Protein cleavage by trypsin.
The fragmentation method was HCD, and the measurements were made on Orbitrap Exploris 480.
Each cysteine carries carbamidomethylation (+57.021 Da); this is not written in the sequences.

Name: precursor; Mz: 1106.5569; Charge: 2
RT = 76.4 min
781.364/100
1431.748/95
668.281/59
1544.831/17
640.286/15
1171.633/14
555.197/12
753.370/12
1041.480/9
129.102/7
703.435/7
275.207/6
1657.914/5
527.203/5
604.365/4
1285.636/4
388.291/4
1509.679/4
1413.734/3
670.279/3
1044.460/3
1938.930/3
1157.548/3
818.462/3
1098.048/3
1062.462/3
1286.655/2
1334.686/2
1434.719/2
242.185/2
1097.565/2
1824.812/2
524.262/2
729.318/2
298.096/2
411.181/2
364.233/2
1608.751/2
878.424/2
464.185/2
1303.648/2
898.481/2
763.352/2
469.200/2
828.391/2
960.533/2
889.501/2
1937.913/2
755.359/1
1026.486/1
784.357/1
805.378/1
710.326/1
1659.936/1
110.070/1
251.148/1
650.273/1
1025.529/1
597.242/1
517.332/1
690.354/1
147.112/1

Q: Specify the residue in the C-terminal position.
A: The residue is lysine (K).

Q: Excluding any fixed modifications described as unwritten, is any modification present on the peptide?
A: No.

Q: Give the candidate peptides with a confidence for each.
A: AGECHLIPYPNAADVSELKK
Match confidence: 0.99

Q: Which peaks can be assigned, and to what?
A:
immonium H: 110.07
y1-H2O: 129.10
y1: 147.11
int. LK: 242.19
int. HL: 251.15
y2: 275.21
int. CH: 298.10
int. HLI: 364.23
y3: 388.29
int. CHL: 411.18
int. PNAAD: 469.20
y4: 517.33
int. CHLI: 524.26
a5: 527.20
b5: 555.20
y5: 604.37
a6: 640.29
b6-H2O: 650.27
b6: 668.28
y6: 703.44
a7: 753.37
b7-H2O: 763.35
b7: 781.36
y7: 818.46
b8: 878.42
y8: 889.50
y9: 960.53
b9: 1041.48
p-NH3^2+: 1098.05
y11: 1171.63
y12: 1334.69
y13-H2O: 1413.73
y13: 1431.75
b14: 1509.68
y14: 1544.83
b15: 1608.75
y15: 1657.91
b17: 1824.81
b18: 1937.91
b18 isotope: 1938.93

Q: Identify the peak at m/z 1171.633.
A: The m/z 1171.633 peak is y11, meaning the last 11 residues (PNAADVSELKK), charge 1+.